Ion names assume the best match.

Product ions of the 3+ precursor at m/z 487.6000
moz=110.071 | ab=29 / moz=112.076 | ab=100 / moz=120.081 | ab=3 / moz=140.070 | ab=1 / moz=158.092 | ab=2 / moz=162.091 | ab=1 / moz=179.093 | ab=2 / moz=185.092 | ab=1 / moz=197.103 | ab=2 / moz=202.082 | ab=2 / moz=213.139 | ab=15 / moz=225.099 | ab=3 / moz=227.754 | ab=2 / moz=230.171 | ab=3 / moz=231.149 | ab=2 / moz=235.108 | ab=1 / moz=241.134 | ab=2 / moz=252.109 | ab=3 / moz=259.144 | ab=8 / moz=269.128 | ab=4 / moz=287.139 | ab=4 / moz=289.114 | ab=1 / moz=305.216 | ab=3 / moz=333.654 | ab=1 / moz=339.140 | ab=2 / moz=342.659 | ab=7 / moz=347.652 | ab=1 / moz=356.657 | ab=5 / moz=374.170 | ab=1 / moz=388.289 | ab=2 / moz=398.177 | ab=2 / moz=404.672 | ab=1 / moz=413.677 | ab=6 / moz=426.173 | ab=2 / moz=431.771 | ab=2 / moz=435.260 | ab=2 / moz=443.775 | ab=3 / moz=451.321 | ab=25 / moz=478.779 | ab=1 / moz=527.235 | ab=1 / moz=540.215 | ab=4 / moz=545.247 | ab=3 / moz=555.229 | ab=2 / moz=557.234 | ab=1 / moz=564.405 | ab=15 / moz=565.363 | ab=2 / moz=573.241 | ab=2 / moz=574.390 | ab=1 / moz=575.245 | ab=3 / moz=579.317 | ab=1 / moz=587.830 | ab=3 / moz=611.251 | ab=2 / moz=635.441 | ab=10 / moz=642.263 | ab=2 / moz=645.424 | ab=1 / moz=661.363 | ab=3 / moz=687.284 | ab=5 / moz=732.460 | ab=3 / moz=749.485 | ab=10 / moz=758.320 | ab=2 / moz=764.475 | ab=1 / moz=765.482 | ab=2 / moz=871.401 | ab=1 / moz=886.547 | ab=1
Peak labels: 451.321 [y1], 564.405 [y2], 635.441 [y3], 749.485 [y4], 886.547 [y5], 443.775 [y5++], 587.830 [y8++], 661.363 [y9++], 140.070 [b1], 287.139 [b2], 374.170 [b3], 575.245 [b5], 356.657 [b6++], 413.677 [b7++], 732.460 [y4-NH3], 435.260 [y5-NH3++], 478.779 [y6-NH3++], 579.317 [y8-NH3++], 269.128 [b2-H2O], 557.234 [b5-H2O], 347.652 [b6-H2O++], 404.672 [b7-H2O++], 112.076 [a1], 259.144 [a2], 197.103 [int. SH-CO], 202.082 [int. SN], 225.099 [int. SH], 235.108 [int. FS], 252.109 [int. HN], 289.114 [int. SNS], 339.140 [int. NSH], 426.173 [int. SNSH], 110.071 [imm. H], 120.081 [imm. F], 305.216 [cleaved tag]
Likeliest peptide: [Acetyl]-PFSNSHNALK[TMTpro]
P(correct): 99%
Elemental formula: C59[13C]7H102N16[15N]2O19
Calculated monoisotopic mass: 1459.7744 Da
Intensity explained: 78%
From protein: Creatine kinase B-type (CKB, P12277)
Residues: 2-11
Observed mass: 1459.778 Da
Order not fixed by the main ion series: N4-S5

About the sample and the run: The sample analysed here came from Homo sapiens. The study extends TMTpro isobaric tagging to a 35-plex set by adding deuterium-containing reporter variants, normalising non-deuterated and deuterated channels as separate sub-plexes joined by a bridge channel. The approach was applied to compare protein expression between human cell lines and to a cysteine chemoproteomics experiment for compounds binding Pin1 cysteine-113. Conditions of this sample: material: cells. Enzyme used for proteolysis: trypsin. Note that fragmentation was by HCD.